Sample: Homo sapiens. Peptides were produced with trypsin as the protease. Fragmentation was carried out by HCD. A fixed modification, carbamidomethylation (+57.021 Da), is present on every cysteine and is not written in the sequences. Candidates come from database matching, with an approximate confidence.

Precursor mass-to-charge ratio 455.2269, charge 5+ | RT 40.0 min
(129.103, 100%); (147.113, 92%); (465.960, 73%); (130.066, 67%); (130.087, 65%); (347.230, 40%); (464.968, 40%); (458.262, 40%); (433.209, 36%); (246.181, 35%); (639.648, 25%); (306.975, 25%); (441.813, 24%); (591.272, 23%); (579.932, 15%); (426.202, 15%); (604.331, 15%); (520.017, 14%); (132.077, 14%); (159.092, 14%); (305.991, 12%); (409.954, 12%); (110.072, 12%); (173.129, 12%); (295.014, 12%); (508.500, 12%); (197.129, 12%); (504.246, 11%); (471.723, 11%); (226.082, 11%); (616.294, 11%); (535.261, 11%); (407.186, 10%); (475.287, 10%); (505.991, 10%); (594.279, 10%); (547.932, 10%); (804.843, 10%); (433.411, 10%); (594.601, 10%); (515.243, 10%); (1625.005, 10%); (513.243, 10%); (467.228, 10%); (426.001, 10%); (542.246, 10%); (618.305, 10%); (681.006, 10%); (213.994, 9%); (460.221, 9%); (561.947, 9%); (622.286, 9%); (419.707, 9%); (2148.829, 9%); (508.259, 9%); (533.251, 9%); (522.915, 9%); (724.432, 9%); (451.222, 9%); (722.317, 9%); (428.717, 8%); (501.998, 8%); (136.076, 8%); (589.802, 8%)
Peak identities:
ion	m/z
imm H	110.072
y_1-H2O	129.103
y_1-NH3	130.087
y_1	147.113
imm W	159.092
b_2-NH3	226.082
y_2	246.181
y_3	347.230
b_7-H2O++	419.707
b_7++	428.717
y_4-NH3	458.262
y_7-H2O++	460.221
y_4	475.287
y_5	604.331
y_15+++	639.648
Ranking: {"NQLKEDQDKVHM[+15.9949]WEQTVK": "90%"}
Modifications: oxidation on M12 | Elemental formula: C97H154N28O33S | Theoretical neutral mass: 2271.0954 Da | Mass error: +1.2 ppm | Matched intensity: 40% | Protein match: Structural maintenance of chromosomes protein 1A (SMC1A, Q14683) | Measured neutral mass: 2271.098 Da